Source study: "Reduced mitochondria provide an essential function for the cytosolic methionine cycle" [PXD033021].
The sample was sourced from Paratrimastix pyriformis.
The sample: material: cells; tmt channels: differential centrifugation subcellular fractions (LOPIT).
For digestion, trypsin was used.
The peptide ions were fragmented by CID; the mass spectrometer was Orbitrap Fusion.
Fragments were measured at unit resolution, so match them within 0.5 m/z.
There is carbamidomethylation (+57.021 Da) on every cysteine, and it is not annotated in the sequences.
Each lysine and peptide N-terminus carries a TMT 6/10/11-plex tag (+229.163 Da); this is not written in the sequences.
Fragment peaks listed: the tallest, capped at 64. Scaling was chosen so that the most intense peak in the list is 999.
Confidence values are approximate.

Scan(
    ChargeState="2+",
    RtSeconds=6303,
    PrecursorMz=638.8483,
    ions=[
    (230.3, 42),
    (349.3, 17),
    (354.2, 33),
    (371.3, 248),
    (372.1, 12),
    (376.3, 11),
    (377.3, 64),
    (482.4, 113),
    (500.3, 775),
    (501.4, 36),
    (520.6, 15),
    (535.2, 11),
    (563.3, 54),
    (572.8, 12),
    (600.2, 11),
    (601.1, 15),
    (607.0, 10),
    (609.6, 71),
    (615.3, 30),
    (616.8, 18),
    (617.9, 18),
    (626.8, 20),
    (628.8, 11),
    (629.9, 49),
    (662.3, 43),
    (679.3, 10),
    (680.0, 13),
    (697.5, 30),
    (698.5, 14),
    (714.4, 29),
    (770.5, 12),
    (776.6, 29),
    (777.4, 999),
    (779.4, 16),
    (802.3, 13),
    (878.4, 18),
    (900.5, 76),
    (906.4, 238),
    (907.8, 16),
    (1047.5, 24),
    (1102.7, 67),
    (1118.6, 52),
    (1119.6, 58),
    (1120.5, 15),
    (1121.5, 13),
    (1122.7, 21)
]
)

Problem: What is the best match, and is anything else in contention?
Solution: FWVDEPVR
Probability correct: 0.99
Runners-up: none found

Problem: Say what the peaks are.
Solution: 354.2 (y3-NH3), 371.3 (y3), 372.1 (y3 M+1), 377.3 (b1), 482.4 (y4-H2O), 500.3 (y4), 501.4 (y4 M+1), 563.3 (b2), 615.3 (y5), 629.9 (parent-H2O²⁺), 662.3 (b3), 697.5 (y6-NH3), 698.5 (y6-NH3 M+1), 714.4 (y6), 777.4 (b4), 900.5 (y7), 906.4 (b5), 1102.7 (b7)

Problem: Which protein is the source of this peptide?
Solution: Phospholipase D (PAPYR_7281, A0ABQ8UKI1), residues 1541 to 1548; it is shared, with other genes numbering 3.